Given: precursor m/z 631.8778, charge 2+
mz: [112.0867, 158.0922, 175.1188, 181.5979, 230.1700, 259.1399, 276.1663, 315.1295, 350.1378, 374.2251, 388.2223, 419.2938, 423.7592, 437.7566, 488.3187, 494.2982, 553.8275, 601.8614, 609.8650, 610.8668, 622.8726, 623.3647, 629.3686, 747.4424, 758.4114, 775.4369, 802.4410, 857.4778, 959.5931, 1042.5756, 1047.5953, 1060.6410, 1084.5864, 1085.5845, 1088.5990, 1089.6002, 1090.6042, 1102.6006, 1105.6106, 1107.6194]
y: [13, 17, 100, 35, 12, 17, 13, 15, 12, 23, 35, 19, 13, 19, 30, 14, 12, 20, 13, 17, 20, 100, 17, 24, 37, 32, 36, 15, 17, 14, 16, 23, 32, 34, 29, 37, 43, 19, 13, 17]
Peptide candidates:
1. (+304.21)-RGQEVLTR (99%)
Modified residues: a TMTpro tag on the N-terminus | Molecular formula: C47[13C]7H96N16[15N]2O16 | Mass error: -1.3 ppm | Cleavages seen: 5 of 7 | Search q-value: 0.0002 | From protein: Acyl-CoA dehydrogenase family member 11 (Acad11, Q80XL6) | Species: Mus musculus
Matched peaks: 175.1188 y1 | 276.1663 y2 | 488.3187 y4 | 802.4410 y7 | 775.4369 b4 | 388.2223 b4^2+ | 437.7566 b5^2+ | 494.2982 b6^2+ | 158.0922 y1-NH3 | 259.1399 y2-NH3 | 629.3686 b3-NH3 | 758.4114 b4-NH3 | 857.4778 b5-NH3 | 747.4424 a4 | 622.8726 precursor-H2O^2+ | 623.3647 precursor-NH3^2+ | 315.1295 internal GQE | 112.0867 Imm-R-NH3

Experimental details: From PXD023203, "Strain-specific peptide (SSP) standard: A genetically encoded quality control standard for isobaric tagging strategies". organism=Mus musculus. Experimental condition: material: liver; mixed channels: liver from 8 mouse strains (129S1/SvImJ, A/J, C57BL/6J, CAST/EiJ, NOD/ShiLtJ, NZO/HlLtJ, PWK/PhJ, WSB/EiJ). Protease used: trypsin. Instrument: Orbitrap Eclipse; fragmentation: HCD.